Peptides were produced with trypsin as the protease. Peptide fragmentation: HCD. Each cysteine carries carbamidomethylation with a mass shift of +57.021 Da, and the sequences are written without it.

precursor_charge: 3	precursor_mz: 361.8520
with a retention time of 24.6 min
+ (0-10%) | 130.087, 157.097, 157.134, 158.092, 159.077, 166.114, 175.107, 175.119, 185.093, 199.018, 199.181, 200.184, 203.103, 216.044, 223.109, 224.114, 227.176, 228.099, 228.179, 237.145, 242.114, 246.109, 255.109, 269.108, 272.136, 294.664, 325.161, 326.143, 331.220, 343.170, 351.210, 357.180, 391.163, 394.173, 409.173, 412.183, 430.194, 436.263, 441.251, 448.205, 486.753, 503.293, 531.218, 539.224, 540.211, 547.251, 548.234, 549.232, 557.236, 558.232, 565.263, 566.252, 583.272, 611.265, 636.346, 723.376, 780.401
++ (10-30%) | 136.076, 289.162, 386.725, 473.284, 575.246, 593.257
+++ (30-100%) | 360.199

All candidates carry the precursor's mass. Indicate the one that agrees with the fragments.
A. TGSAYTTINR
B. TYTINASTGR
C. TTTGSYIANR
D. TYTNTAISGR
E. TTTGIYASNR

TTTGSYIANR, labeled C.

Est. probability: 0.99
Explained peaks: y3 360.199, y4 473.284, imm Y 136.076, y2 289.162, b6-18 593.257, y1 175.119, b5-18 430.194, y4^2 237.145, y3-17 343.170, b2 203.103, b6 611.265, b5 448.205, y2-17 272.136, a6 583.272, a2 175.107, y5 636.346, internal TGS 246.109, internal TGS-18 228.099, b2-18 185.093, internal TG 159.077, y7 780.401, y1-17 158.092, internal TGSY 409.173, y6 723.376